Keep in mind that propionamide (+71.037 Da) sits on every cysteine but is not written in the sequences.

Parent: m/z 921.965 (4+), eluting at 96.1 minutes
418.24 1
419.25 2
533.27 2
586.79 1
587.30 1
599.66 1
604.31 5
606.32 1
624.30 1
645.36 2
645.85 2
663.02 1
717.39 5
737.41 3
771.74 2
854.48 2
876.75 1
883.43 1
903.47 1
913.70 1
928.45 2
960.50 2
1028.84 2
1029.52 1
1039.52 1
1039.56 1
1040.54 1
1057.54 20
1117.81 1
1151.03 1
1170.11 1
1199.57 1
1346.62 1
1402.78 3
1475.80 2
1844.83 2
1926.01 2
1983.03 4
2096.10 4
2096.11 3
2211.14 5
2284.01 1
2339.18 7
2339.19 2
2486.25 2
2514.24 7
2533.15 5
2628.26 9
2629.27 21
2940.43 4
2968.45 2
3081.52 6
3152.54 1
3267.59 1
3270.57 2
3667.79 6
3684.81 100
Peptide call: RQGAALASVGQLHLAWHEGLDQCDPGWLADGSVR (confidence 0.99)
PTMs: only the fixed ones | Theoretical neutral mass: 3683.8015 Da | Intensity explained: 81% | Bond coverage: 20 of 33 | Protein's organism: Homo sapiens
Ion assignments: 3684.81 -> parent, 2629.27 -> y23-NH3, 1057.54 -> y10, 2628.26 -> b24, 3081.52 -> b28, 604.31 -> y6, 2211.14 -> b21, 717.39 -> y7, 2533.15 -> y22, 1983.03 -> b19, 2940.43 -> a27, 1402.78 -> b14, 737.41 -> b15++, 2096.11 -> b20, 1926.01 -> b18, 2968.45 -> b27, 533.27 -> y5, 2339.19 -> b22, 645.36 -> b13++, 854.48 -> b9, 960.50 -> y9, 876.75 -> b24+++, 1346.62 -> y12, 587.30 -> y11++ isotope, 418.24 -> y4, 3152.54 -> b29, 3267.59 -> b30, 599.66 -> b17+++, 586.79 -> y11++, 903.47 -> y8, 1170.11 -> b22++, 1039.52 -> y10-H2O, 1039.56 -> b11

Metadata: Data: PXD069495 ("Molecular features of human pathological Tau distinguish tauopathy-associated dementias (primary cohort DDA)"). Material from Homo sapiens was analysed. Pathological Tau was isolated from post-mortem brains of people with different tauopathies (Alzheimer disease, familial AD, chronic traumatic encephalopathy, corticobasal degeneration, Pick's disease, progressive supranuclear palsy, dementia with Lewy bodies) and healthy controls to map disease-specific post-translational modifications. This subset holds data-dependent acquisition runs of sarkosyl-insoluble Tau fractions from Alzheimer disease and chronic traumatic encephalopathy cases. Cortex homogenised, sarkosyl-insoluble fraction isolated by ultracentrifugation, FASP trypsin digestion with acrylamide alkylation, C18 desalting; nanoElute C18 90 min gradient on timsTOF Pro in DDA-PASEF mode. Experimental condition: material: cerebral cortex; clinical group: Alzheimer disease; extract: sarkosyl-insoluble fraction. Digestion was done with trypsin. The experiment used timsTOF Pro as its mass spectrometer.